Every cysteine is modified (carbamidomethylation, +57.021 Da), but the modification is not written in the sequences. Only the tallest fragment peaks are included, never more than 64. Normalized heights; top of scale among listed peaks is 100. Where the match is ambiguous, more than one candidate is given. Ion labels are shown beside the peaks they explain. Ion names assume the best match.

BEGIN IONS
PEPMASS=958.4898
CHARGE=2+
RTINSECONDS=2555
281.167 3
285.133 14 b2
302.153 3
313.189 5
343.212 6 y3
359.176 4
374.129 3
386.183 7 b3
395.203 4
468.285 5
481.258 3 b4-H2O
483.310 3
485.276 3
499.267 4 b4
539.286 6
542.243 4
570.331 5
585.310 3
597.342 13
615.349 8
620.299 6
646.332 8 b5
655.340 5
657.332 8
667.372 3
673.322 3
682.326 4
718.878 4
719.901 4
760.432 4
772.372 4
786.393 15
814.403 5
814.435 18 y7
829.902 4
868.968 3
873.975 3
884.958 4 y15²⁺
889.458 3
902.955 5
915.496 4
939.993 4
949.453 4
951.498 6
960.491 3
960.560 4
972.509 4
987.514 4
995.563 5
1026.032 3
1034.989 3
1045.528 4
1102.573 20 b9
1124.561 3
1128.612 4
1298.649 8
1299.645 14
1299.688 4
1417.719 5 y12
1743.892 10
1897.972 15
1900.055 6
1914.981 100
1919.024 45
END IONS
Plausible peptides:
* FHTLFLEDVPCLTPAR	probable, 90%
Modifications: only the fixed ones
Elemental formula: C88H134N22O24S
Monoisotopic mass: 1914.9662 Da
Intensity explained: 18%
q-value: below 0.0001
Taxon: Caulobacter vibrioides
Probably co-isolated: GLPISFPGTTGVPAPMTGGR [z=2] - 468.285 -> b5, 615.349 -> b6, 786.393 -> y8, 1298.649 -> y14

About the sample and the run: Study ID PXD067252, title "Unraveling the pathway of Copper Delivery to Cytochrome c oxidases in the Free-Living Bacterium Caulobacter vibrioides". This sample is of Caulobacter vibrioides NA1000 origin. Conditions of this sample: strain: NA1000; material: whole cells. Protein digestion was performed with trypsin. Measurements were performed with timsTOF Pro as the instrument.